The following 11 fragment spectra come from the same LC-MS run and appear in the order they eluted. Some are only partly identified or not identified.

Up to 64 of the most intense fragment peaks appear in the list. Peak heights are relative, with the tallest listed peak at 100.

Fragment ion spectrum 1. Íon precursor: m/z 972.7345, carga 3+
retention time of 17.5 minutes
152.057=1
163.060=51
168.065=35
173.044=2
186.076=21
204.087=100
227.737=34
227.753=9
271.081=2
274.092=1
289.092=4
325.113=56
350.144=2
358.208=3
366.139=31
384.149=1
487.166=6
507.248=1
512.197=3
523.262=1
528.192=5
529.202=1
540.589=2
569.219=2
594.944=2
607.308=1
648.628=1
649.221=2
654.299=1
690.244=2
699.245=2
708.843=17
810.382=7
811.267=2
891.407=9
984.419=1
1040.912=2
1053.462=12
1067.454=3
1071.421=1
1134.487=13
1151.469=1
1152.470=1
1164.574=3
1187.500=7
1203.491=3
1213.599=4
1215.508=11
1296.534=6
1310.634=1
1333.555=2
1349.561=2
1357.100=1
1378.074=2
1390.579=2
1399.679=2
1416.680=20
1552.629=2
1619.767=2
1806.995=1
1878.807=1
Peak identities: y3 +PNK 358.208; y9++ 507.248; b5 523.262; b6 +M 654.299; HexNAc-2H2O oxonium 168.065; HexNAc-H2O oxonium 186.076; HexNAc oxonium 204.087; HexHexNAc oxonium 366.139; Hex2HexNAc oxonium 528.192; Y2+++ 540.589; Y0++ 607.308; Y4+++ 648.628; Y1++ 708.843; Y2++ 810.382; Y3++ 891.407; Y5++ 1053.462; Y0 1213.599; Y1 1416.680; Y2 1619.767
Best match: SIAHNMTTPNK carrying about 1703 Da of N-glycan of unsettled composition
Assignment confidence: very likely
Neutral mass: 2915.182 Da

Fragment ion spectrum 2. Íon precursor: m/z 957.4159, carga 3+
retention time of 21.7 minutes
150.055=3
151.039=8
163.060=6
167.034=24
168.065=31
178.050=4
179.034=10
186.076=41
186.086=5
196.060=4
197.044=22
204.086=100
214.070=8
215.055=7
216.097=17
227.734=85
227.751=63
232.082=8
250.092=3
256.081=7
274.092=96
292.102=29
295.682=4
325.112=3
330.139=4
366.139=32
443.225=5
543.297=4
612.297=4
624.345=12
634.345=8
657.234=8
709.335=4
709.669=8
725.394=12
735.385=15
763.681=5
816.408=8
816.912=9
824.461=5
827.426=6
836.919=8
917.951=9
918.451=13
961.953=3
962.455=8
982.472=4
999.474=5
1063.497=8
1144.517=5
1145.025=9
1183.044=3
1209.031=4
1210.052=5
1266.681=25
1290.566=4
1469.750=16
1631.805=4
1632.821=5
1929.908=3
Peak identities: y6 624.345; y7 +T 725.394; y8 +V 824.461; b2 +NT 216.097; b3 +N 330.139; b4 +L 443.225; b8 827.426; HexNAc-2H2O oxonium 168.065; HexNAc-H2O oxonium 186.076; HexNAc oxonium 204.086; NeuAc-H2O oxonium 274.092; NeuAc oxonium 292.102; HexHexNAc oxonium 366.139; HexHexNAcNeuAc oxonium 657.234; Y1++ 735.385; Y0 1266.681; Y1 1469.750
Best match: NTNLVTPSVGHK and O-linked sugar of composition HexNAc2Hex2NeuAc3 (+1603.551 Da), position not fixed by the fragments
Assignment confidence: very likely
Neutral mass: 2869.226 Da

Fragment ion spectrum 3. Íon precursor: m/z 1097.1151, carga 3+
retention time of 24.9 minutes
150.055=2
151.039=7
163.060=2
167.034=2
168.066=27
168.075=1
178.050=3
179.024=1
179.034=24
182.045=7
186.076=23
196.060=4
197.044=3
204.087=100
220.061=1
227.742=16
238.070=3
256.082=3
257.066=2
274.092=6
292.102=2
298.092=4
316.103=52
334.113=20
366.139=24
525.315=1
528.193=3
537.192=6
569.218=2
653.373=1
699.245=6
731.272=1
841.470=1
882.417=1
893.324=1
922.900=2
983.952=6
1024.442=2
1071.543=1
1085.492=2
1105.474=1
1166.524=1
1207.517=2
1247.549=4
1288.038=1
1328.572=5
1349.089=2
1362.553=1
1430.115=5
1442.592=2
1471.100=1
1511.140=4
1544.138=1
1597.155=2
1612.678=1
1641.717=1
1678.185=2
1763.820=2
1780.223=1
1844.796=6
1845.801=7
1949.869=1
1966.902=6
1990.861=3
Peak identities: none made
Best match: unassigned
Neutral mass: 3288.323 Da

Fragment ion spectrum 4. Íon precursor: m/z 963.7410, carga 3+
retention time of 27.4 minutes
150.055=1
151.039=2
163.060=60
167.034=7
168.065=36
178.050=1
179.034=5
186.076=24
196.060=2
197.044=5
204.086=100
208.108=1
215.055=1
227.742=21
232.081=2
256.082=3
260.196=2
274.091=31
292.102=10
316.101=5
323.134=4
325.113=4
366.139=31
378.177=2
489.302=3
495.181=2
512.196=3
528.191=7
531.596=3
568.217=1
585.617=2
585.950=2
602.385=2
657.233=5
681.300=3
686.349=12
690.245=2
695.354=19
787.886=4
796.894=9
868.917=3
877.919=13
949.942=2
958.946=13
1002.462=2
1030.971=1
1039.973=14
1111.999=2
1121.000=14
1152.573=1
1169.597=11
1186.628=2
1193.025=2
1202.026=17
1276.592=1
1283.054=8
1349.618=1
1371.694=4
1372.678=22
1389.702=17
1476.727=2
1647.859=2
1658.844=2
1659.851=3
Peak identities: y2 +LK 260.196; y4 +TQ 489.302; y5 +L 602.385; b2-H2O 208.108; b3-NH3 323.134; b5-NH3 568.217; b6-NH3 681.300; HexNAc-2H2O oxonium 168.065; HexNAc-H2O oxonium 186.076; HexNAc oxonium 204.086; HexHexNAc oxonium 366.139; Hex2HexNAc oxonium 528.191; Y2+++ 531.596; Y3+++ 585.617; Y1++ 695.354; Y2++ 796.894; Y3++ 877.919; Y4++ 958.946; Y5++ 1039.973; Y0 1186.628; Y1 1389.702; Y3+++ isotope 585.950
Best match: QPNMNLTQLK carrying about 1703 Da of N-glycan of unsettled composition
Assignment confidence: very likely
Neutral mass: 2888.201 Da

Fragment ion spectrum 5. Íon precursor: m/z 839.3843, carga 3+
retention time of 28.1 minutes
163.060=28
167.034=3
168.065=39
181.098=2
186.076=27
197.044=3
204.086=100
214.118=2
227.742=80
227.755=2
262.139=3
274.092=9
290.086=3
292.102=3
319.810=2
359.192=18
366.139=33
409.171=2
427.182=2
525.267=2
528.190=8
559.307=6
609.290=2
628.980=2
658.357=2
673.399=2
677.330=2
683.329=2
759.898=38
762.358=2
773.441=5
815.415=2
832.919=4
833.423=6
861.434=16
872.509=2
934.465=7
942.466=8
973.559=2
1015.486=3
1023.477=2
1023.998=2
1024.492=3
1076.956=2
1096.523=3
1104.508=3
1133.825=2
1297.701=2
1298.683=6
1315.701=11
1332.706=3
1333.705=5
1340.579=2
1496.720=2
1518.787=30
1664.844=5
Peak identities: y2 +DK 262.139; y3 +P 359.192; y5 +TV 559.307; y7 +TI 773.441; y8 +V 872.509; y9 +T 973.559; b2 +VN 214.118; b4-NH3 427.182; b5-H2O 525.267; HexNAc-2H2O oxonium 168.065; HexNAc-H2O oxonium 186.076; HexNAc oxonium 204.086; HexHexNAc oxonium 366.139; Hex2HexNAc oxonium 528.190; Y0++ 658.357; Y1++ 759.898; Y1+Fuc++ 832.919; Y2++ 861.434; Y2+Fuc++ 934.465; Y3++ 942.466; Y4++ 1023.477; Y5++ 1104.508; Y0 1315.701; Y1 1518.787; Y1+Fuc 1664.844; Y1+Fuc++ isotope 833.423
Best match: VNETVTITVPDK carrying about 1200 Da of N-glycan of unsettled composition
Assignment confidence: very likely
Neutral mass: 2515.131 Da

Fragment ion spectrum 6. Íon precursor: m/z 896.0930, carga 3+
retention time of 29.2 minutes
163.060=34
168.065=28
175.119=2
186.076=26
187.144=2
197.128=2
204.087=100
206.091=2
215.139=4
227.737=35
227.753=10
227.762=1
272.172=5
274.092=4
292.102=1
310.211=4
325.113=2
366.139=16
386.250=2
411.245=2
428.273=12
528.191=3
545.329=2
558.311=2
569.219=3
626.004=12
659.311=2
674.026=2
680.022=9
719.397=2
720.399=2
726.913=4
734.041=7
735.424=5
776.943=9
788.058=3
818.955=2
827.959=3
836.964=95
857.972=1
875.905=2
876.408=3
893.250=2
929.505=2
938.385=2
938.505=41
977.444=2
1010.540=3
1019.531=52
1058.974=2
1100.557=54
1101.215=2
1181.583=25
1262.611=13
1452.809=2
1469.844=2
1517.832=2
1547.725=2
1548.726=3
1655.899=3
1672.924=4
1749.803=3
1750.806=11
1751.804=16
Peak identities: y1 +R 175.119; y2 +P 272.172; y3 +R 428.273; b2 +LT 215.139; y3-NH3 411.245; b2-H2O 197.128; b3-H2O 310.211; a2 187.144; HexNAc-2H2O oxonium 168.065; HexNAc-H2O oxonium 186.076; HexNAc oxonium 204.087; HexHexNAc oxonium 366.139; Hex2HexNAc oxonium 528.191; Y1+++ 558.311; Y2+++ 626.004; Y3+++ 680.022; Y4+++ 734.041; Y0++ 735.424; Y5+++ 788.058; Y1++ 836.964; Y2++ 938.505; Y3++ 1019.531; Y4++ 1100.557; Y5++ 1181.583; Y0 1469.844; Y1 1672.924
Best match: LTIVNSSVLDRPR, glycosylated (about 1216 Da of glycan, composition uncertain)
Assignment confidence: very likely
Neutral mass: 2685.257 Da

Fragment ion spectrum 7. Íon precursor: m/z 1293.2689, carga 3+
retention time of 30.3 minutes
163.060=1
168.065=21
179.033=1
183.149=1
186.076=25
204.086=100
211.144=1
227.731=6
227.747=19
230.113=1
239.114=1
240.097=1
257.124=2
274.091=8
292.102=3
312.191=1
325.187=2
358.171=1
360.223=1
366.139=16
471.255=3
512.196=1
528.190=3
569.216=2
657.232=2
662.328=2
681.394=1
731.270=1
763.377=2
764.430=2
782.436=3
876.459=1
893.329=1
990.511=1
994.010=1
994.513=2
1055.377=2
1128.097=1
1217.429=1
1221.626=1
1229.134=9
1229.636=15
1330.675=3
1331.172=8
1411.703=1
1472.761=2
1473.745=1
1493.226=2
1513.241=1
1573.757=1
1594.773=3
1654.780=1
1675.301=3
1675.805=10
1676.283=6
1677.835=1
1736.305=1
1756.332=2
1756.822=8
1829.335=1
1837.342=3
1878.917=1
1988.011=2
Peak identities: y5 662.328; y6 +T 763.377; y7 +L 876.459; y8 +N 990.511; y13 1472.761; b4 471.255; b6 +PL 681.394; b7 +T 782.436; b3-H2O 325.187; b7-H2O 764.430; HexNAc-2H2O oxonium 168.065; HexNAc-H2O oxonium 186.076; HexNAc oxonium 204.086; HexHexNAc oxonium 366.139; Hex2HexNAc oxonium 528.190; Y1++ 1229.134; Y2++ 1330.675; Y3++ 1411.703; Y5++ 1573.757; internal PL-CO 183.149; internal PL 211.144; internal TQ 230.113; internal QQ 257.124; internal PLT 312.191; internal TQQ 358.171; Y1++ isotope 1229.636; Y2++ isotope 1331.172
Best match: ITQQPLTPASQVNLTC(+57.02)QVQK carrying about 1623 Da of N-glycan of unsettled composition, taking the precursor as the M+1 isotope peak
Assignment confidence: very likely
Neutral mass: 3876.785 Da

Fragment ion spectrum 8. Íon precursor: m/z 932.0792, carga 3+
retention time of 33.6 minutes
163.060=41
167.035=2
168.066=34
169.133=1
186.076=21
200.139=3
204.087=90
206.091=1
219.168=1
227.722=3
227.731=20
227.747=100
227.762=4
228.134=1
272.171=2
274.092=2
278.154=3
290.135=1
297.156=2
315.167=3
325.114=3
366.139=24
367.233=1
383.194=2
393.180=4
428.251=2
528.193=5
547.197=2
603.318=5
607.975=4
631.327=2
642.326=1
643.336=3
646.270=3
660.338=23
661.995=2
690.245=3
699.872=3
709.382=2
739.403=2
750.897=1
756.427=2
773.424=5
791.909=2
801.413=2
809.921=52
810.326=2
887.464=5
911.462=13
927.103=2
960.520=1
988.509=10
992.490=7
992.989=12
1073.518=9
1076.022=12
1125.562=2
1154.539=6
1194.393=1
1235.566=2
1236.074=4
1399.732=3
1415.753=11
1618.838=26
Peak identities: y2 +MK 278.154; y3 +D 393.180; y5 +PL 603.318; y6 +G 660.338; y7 +I 773.424; y8 +N 887.464; y9 +T 988.509; b3 +LSN 315.167; b4 +I 428.251; b6 +TN 643.336; b7 +I 756.427; y6-H2O 642.326; b3-H2O 297.156; b7-NH3 739.403; HexNAc-2H2O oxonium 168.066; HexNAc-H2O oxonium 186.076; HexNAc oxonium 204.087; HexHexNAc oxonium 366.139; Hex2HexNAc oxonium 528.193; Y2+++ 607.975; Y3+++ 661.995; Y1++ 809.921; Y2++ 911.462; Y3++ 992.490; Y4++ 1073.518; Y5++ 1154.539; Y0 1415.753; Y1 1618.838; internal NI-CO 200.139; internal NI 228.134; internal GPLD 383.194; Y3++ isotope 992.989
Best match: LSN(+1378.48)ITNIGPLDMK
Assignment confidence: very likely
Backbone bonds with an ion: 8 of 12; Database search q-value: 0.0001; Neutral mass: 2793.216 Da

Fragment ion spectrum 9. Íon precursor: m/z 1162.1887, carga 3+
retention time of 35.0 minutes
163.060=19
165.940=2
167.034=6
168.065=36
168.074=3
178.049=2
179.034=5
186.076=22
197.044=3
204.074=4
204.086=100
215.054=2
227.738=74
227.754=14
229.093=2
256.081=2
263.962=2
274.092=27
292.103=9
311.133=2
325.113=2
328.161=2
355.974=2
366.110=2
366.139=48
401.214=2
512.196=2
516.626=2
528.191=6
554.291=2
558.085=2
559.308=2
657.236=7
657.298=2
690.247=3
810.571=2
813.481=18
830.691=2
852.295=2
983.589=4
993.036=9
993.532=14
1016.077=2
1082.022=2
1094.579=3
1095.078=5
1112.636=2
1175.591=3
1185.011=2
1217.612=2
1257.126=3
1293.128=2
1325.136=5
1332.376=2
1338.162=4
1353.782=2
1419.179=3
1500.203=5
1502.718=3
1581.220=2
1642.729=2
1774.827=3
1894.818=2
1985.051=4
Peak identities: y9 813.481; y11 +GI 983.589; y14 +EIQ 1353.782; b2 +NN 229.093; b3 +V 328.161; b3-NH3 311.133; HexNAc-2H2O oxonium 168.065; HexNAc-H2O oxonium 186.076; HexNAc oxonium 204.086; HexHexNAc oxonium 366.139; Hex2HexNAc oxonium 528.191; Y1++ 993.036; Y2++ 1094.579; Y3++ 1175.591; Y1 1985.051; Y1++ isotope 993.532; Y2++ isotope 1095.078
Best match: NNVTEIQGIPGAASGLIK carrying about 1703 Da of N-glycan of unsettled composition
Assignment confidence: very likely
Neutral mass: 3483.544 Da

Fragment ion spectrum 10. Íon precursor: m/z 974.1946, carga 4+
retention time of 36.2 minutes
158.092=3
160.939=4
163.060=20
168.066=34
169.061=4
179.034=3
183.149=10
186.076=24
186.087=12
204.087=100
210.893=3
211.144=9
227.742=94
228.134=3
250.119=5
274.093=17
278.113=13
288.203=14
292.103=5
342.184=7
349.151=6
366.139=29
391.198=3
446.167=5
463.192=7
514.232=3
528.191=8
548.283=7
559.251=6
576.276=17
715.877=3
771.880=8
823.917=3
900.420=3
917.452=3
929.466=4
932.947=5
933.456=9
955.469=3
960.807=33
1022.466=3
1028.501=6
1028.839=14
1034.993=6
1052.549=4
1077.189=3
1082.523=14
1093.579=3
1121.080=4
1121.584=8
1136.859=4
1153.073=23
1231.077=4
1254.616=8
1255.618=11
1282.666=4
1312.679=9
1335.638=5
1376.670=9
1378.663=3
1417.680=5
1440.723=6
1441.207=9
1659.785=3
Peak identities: y2 +LR 288.203; b2 +AN 186.087; b3 +Y 349.151; b4 +N 463.192; b5 +L 576.276; b8 +PIM(+15.99) 933.456; b12 1335.638; b2-NH3 169.061; b4-NH3 446.167; b5-NH3 559.251; b19-NH3++ 1022.466; a2 158.092; a5 548.283; HexNAc-2H2O oxonium 168.066; HexNAc-H2O oxonium 186.076; HexNAc oxonium 204.087; HexHexNAc oxonium 366.139; Hex2HexNAc oxonium 528.191; Y1+++ 960.807; Y2+++ 1028.501; Y3+++ 1082.523; Y1++ 1440.723; internal LP-CO 183.149; internal LP 211.144; internal NL 228.134; internal NY-CO 250.119; internal NY 278.113; internal YNL 391.198; Y2+++ isotope 1028.839
Best match: ANYNLPIM(+15.99)VTDSGKPPMTNITDLR with an N-glycan of about 1216 Da, composition not settled
Assignment confidence: very likely
Neutral mass: 3892.749 Da

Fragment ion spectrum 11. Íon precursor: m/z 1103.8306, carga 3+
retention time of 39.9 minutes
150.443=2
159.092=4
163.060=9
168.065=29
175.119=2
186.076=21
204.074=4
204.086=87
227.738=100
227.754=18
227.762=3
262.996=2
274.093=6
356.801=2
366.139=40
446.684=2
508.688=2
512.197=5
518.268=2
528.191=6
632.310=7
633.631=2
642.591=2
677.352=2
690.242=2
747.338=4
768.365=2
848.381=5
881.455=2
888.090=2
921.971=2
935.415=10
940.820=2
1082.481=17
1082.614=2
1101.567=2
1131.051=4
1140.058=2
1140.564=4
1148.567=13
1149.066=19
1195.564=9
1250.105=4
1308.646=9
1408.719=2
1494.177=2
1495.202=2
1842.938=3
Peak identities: y1 +R 175.119; y5 518.268; y6 +N 632.310; y7 +D 747.338; y8 +T 848.381; y9 +S 935.415; y10 +F 1082.481; y11 +I 1195.564; y12 +L 1308.646; b7-NH3 768.365; b8-NH3 881.455; HexNAc-2H2O oxonium 168.065; HexNAc-H2O oxonium 186.076; HexNAc oxonium 204.086; HexHexNAc oxonium 366.139; Hex2HexNAc oxonium 528.191; Y1++ 1148.567; Y2++ 1250.105; imm(W) 159.092; Y1++ isotope 1149.066
Best match: GLWNNTVLIFSTDNGGQTR carrying about 1216 Da of N-glycan of unsettled composition
Assignment confidence: very likely
Neutral mass: 3308.470 Da

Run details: Cleavage enzyme: trypsin. Spectra were acquired by HCD fragmentation.